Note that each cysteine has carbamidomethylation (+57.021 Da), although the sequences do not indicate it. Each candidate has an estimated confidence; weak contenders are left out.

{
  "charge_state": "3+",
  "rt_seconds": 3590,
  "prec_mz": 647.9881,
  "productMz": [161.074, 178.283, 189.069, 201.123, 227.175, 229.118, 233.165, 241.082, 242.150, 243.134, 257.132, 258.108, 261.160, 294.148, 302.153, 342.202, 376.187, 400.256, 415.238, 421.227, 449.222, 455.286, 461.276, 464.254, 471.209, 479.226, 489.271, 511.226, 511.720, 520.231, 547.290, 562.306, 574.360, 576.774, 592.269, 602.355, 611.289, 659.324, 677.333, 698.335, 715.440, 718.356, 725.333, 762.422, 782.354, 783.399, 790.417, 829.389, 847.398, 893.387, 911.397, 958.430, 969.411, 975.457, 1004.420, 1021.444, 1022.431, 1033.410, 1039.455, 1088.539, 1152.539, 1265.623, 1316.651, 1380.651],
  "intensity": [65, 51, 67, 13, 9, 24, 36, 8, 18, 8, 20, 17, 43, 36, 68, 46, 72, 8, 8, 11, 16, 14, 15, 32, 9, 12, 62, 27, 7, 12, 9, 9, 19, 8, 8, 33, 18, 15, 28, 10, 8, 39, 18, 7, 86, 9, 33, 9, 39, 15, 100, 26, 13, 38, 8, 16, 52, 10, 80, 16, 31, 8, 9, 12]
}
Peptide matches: {"GMLFLDLIQEGNM(ox)GLM(ox)K": "almost certain"}
Molecular formula: C84H140N20O26S3; Precursor error: +0.8 ppm; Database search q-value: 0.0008; Precursor neutral mass: 1940.942 Da
Assignments: 294.148 = y(2), 464.254 = y(4), 611.289 = y(5), 725.333 = y(6), 782.354 = y(7), 911.397 = y(8), 1039.455 = y(9), 520.231 = y(9)^2, 1152.539 = y(10), 576.774 = y(10)^2, 1265.623 = y(11), 1380.651 = y(12), 189.069 = b(2), 302.153 = b(3), 449.222 = b(4), 562.306 = b(5), 677.333 = b(6), 790.417 = b(7), 400.256 = y(4)-CH4SO, 547.290 = y(5)-CH4SO, 718.356 = y(7)-CH4SO, 847.398 = y(8)-CH4SO, 893.387 = y(8)-H2O, 975.457 = y(9)-CH4SO, 1021.444 = y(9)-H2O, 1022.431 = y(9)-NH3, 511.226 = y(9)-H2O^2, 511.720 = y(9)-NH3^2, 1088.539 = y(10)-CH4SO, 1316.651 = y(12)-CH4SO, 659.324 = b(6)-H2O, 161.074 = a(2), 421.227 = a(4), 762.422 = a(7), 201.123 = internal LD-CO, 227.175 = internal LI, 229.118 = internal LD, 233.165 = internal LF-CO, 242.150 = internal IQ, 258.108 = internal QE, 261.160 = internal LF, 342.202 = internal LDL, 376.187 = internal FLD, 455.286 = internal LDLI, 489.271 = internal LFLD

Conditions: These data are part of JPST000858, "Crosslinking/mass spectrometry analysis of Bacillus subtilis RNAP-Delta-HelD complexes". Experimental condition: organism: Bacillus subtilis; material: purified RNA polymerase complex; genotype: RNAP from helD and rpoE (delta) deletion strain; treatment: none (RNAP alone); extract: SEC-enriched crosslinked peptides; fraction: SEC fraction 7. The enzyme used for digestion was trypsin. What were the spectra measured on? Orbitrap Fusion Lumos.